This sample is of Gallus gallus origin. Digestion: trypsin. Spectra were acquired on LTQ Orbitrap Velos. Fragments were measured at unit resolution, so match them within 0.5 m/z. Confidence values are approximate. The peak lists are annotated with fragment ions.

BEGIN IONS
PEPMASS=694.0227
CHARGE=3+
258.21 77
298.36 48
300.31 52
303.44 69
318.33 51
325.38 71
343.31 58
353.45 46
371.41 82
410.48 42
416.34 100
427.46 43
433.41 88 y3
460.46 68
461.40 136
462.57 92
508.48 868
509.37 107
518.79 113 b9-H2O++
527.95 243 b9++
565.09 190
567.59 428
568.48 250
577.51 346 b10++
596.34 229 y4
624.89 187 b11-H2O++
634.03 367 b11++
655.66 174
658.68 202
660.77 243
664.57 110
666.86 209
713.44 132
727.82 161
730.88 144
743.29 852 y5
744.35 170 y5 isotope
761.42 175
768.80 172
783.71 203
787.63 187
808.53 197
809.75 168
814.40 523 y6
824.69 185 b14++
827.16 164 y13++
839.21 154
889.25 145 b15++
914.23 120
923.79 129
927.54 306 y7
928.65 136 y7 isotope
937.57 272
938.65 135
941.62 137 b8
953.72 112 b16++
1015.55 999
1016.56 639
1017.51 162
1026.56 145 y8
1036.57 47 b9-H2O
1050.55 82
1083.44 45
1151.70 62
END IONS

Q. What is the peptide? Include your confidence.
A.
* EANLKC(cam)PQIVIAFYEER (prob. 99%)

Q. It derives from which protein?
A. Chromobox 5 (CBX5, A0A8V0ZRD1), residues 199 to 215.

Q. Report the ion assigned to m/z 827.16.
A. Peak m/z 827.16 -> y13++: the last 13 residues (KCPQIVIAFYEER), charge 2+.